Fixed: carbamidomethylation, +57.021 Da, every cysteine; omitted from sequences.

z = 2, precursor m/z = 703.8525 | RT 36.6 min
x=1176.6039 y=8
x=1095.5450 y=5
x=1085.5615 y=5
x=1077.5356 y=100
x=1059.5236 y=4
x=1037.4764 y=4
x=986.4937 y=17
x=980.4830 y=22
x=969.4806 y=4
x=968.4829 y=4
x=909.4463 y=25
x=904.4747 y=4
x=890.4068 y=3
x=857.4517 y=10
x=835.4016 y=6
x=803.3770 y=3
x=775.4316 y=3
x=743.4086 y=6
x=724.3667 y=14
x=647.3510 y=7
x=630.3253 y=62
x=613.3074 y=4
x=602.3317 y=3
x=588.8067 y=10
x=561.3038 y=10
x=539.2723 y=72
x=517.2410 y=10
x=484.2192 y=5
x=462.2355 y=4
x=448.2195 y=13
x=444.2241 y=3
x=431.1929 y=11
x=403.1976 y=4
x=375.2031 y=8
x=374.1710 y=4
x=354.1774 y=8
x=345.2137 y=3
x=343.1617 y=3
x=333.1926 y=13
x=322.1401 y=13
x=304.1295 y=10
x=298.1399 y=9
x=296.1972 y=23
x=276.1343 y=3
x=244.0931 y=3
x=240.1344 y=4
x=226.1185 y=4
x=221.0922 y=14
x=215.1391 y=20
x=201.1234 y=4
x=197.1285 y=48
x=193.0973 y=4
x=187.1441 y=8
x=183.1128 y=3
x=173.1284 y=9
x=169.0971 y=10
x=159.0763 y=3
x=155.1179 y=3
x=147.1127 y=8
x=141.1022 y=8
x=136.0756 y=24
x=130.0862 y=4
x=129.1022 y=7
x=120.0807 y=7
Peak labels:
147.1127	y1
333.1926	y2
462.2355	y3
630.3253	y5
743.4086	y6
857.4517	y7
986.4937	y8
1085.5615	y9
221.0922	b2
322.1401	b3
129.1022	y1-H2O
130.0862	y1-NH3
444.2241	y3-H2O
968.4829	y8-H2O
304.1295	b3-H2O
403.1976	b4-H2O
193.0973	a2
298.1399	internal-PAE
343.1617	internal-VEN
484.2192	internal-PAEW
136.0756	imm Y
969.4806	y8-H2O 13C
First choice: YGTVENIPAEWK
Est. probability: 99%
Next best: none found
Mods: none
Molecular formula: C65H95N15O20
Intensity explained: 31%
Bonds covered: 9 of 11

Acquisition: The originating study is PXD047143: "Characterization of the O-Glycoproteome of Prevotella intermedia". Origin (species): Prevotella intermedia ATCC 25611 = DSM 20706. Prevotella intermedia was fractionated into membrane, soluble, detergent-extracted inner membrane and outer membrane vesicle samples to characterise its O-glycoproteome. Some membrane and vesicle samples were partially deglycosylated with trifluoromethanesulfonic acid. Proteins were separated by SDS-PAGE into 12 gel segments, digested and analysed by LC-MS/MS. Recorded for this sample: strain: ATCC 25611. The peptides result from digestion with trypsin. Source instrument: Orbitrap Fusion Lumos.